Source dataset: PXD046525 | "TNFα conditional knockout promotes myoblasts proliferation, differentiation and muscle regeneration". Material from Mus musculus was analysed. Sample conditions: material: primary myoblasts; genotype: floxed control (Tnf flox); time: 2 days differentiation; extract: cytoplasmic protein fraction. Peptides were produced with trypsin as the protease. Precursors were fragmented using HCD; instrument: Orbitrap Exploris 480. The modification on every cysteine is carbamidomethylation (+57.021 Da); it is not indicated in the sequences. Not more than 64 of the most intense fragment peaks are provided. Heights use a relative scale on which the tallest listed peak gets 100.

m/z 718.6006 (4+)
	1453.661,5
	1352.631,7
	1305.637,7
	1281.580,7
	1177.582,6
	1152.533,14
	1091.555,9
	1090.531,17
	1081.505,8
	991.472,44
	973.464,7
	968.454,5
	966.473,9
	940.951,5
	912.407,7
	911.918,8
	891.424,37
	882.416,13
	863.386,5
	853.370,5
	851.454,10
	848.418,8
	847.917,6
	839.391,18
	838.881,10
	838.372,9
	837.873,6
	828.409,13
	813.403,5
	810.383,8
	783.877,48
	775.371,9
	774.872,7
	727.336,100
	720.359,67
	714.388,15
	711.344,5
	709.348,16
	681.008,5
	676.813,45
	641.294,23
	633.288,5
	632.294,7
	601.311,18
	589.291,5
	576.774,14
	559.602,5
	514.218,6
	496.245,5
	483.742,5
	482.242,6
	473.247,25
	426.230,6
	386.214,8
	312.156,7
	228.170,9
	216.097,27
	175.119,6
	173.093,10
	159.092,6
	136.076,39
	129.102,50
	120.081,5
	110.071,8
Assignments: 175.119 (y1 +R), 386.214 (y3 +PN), 473.247 (y4 +S), 601.311 (y5 +Q), 714.388 (y6 +L), 851.454 (y7 +H), 426.230 (y7^2), 966.473 (y8 +D), 483.742 (y8^2), 1081.505 (y9 +D), 1152.533 (y10 +A), 576.774 (y10^2), 1281.580 (y11 +E), 641.294 (y11^2), 1352.631 (y12 +A), 676.813 (y12^2), 1453.661 (y13 +T), 727.336 (y13^2), 783.877 (y14^2 +L), 847.917 (y15^2 +Q), 891.424 (y16^2 +S), 940.951 (y17^2 +V), 228.170 (b2 +VK), 828.409 (b8), 991.472 (b9 +Y), 496.245 (b9^2), 1090.531 (b10 +V), 1177.582 (b11 +S), 589.291 (b11^2), 1305.637 (b12 +Q), 632.294 (y11-18^2), 774.872 (y14-18^2), 775.371 (y14-17^2), 839.391 (y15-17^2), 882.416 (y16-18^2), 973.464 (b9-18), 173.093 (int AT), 216.097 (int SQ), 514.218 (int PEATD), 110.071 (imm. H), 136.076 (imm. Y), 848.418 (y15^2+i)
Peptide: VKPEATDSYVSQLTAEADDHLQSPNR
Match confidence: very strong
Modified residues: none | Formula: C121H191N35O46 | Precursor error: +1.8 ppm | Backbone bonds with an ion: 18 of 25 | Protein: Adhesion G protein-coupled receptor L2 (Adgrl2, Q8JZZ7) | Residues whose order the peaks leave open: V1-K2, P3-S8, P24-N25